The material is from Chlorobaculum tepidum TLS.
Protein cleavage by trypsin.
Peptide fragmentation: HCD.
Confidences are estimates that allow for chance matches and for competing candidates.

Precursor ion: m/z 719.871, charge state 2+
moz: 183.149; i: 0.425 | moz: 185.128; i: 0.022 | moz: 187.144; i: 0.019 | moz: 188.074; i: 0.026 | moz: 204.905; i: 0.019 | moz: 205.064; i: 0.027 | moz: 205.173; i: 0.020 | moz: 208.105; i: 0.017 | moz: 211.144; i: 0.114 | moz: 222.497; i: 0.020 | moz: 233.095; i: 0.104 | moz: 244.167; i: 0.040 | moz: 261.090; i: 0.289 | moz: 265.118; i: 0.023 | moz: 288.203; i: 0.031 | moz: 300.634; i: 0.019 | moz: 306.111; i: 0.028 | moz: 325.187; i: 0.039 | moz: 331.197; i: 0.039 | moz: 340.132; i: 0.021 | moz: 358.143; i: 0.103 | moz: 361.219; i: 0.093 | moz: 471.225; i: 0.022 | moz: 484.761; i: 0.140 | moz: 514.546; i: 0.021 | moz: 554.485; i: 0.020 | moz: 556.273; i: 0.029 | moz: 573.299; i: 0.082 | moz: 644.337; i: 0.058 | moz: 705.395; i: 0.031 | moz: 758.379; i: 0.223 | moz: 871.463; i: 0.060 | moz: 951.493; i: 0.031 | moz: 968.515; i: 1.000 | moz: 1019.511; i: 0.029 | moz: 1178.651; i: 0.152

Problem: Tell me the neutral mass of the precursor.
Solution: (m/z − 1.00728) × 2 = 1437.727 Da.

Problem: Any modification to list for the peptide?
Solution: None to report.

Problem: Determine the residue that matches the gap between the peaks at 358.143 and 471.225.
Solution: The gap comes to 113.082. The residue that fits is leucine or isoleucine (L/I), residue mass 113.084.

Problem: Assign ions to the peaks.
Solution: y3 (361.219) | y5 (573.299) | y6 (644.337) | y7 (758.379) | y8 (871.463) | y9 (968.515) | y9++ (484.761) | y11 (1178.651) | b2 (261.090) | b3 (358.143) | b4 (471.225) | y5-NH3 (556.273) | y9-NH3 (951.493) | b3-H2O (340.132) | a2 (233.095) | internal PI-CO (183.149) | internal PI (211.144) | internal PIN (325.187)

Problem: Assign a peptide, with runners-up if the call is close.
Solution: {"MEPIPINAPDSVR": "high, 99%"}

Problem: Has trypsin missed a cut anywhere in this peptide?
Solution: No missed cleavages.

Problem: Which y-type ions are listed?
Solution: y3, y5, y6, y7, y8, y9 and y11.

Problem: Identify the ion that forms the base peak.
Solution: The ion observed at m/z 968.515 is y9. It represents the last 9 residues (PINAPDSVR), charge 1+.